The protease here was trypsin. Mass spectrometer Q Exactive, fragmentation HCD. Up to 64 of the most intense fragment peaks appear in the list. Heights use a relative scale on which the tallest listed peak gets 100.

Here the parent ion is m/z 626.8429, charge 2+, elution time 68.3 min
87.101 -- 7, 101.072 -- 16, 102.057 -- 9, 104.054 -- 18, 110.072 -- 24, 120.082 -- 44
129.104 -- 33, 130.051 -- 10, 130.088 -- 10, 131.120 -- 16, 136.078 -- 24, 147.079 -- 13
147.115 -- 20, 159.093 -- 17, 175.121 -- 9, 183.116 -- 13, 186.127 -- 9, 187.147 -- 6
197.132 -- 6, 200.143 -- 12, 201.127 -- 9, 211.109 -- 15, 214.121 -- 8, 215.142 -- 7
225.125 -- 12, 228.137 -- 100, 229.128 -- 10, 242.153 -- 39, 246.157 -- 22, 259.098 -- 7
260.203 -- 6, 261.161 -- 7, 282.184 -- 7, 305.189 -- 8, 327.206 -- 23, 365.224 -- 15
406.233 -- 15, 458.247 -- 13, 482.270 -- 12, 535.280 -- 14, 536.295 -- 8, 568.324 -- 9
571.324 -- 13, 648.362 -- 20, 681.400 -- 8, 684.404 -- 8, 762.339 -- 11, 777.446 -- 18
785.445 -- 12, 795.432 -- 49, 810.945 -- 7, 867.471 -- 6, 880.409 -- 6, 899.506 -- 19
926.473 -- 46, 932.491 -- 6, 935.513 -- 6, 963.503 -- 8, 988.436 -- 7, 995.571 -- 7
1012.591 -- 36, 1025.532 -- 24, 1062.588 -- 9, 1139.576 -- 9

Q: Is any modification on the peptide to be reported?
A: No modification to report.

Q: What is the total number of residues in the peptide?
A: It has 11 residues.

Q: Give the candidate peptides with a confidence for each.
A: LNVMFIETSAK
Match confidence: 0.99

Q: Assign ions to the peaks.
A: 228.137 is b(2) | 795.432 is y(7) | 926.473 is y(8) | 120.082 is imm F | 129.104 is y(1)-H2O | 327.206 is b(3) | 648.362 is y(6) | 147.115 is y(1) | 104.054 is imm M | 211.109 is b(2)-NH3 | 406.233 is y(4) | 535.280 is y(5) | 458.247 is b(4) | 200.143 is a(2) | 130.088 is y(1)-NH3 | 1139.576 is y(10) | 201.127 is y(2)-NH3 | 186.127 is NV-CO internal | 102.057 is imm E | 214.121 is NV internal | 261.161 is FI internal

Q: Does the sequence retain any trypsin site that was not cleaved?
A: No missed cleavages.

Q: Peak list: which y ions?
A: y1, y4, y5, y6, y7, y8 and y10.